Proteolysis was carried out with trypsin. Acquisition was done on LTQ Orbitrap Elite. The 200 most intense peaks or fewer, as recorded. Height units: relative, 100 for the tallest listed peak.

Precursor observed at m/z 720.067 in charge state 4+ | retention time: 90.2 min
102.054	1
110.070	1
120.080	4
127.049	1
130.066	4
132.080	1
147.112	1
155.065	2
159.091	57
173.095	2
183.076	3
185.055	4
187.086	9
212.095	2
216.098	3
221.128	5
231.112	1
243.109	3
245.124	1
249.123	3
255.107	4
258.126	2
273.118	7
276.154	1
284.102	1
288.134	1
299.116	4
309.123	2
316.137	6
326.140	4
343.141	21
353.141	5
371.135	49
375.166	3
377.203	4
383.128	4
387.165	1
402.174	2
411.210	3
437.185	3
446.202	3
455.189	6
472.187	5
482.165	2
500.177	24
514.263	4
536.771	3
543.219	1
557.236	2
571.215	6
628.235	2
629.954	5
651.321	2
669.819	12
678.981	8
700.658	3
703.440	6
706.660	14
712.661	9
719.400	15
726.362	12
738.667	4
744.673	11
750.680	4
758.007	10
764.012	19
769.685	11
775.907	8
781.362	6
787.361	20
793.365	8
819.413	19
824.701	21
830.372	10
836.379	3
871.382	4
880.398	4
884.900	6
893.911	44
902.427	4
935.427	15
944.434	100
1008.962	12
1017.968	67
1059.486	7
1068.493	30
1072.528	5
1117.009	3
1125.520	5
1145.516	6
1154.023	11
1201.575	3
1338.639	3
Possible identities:
1) SN(-nh3)WEAGNTFTC(mmts)SVLHEGLHNHHTEK | 70%
Peak assignments:
147.112  y1
276.154  y2
377.203  y3
514.263  y4
651.321  y5
902.427  y7
1072.528  y9
536.771  y9++
1201.575  y10
1338.639  y11
669.819  y11++
726.362  y12++
819.413  y14++
893.911  y15++
944.434  y16++
629.954  y16+++
1017.968  y17++
678.981  y17+++
1068.493  y18++
712.661  y18+++
1125.520  y19++
750.680  y19+++
1154.023  y20++
769.685  y20+++
793.365  y21+++
836.379  y22+++
185.055  b2
371.135  b3
500.177  b4
571.215  b5
628.235  b6
130.066  y2-NH3++
249.123  y4-NH3++
884.900  y15-H2O++
935.427  y16-H2O++
1008.962  y17-H2O++
1059.486  y18-H2O++
1117.009  y19-NH3++
1145.516  y20-NH3++
482.165  b4-H2O
343.141  a3
543.219  a5
216.098  internal NT
243.109  internal AGN
255.107  internal GNT-H2O
273.118  internal GNT
284.102  internal N(-nh3)W
387.165  internal WEA
102.054  E immonium
110.070  H immonium
120.080  F immonium
159.091  W immonium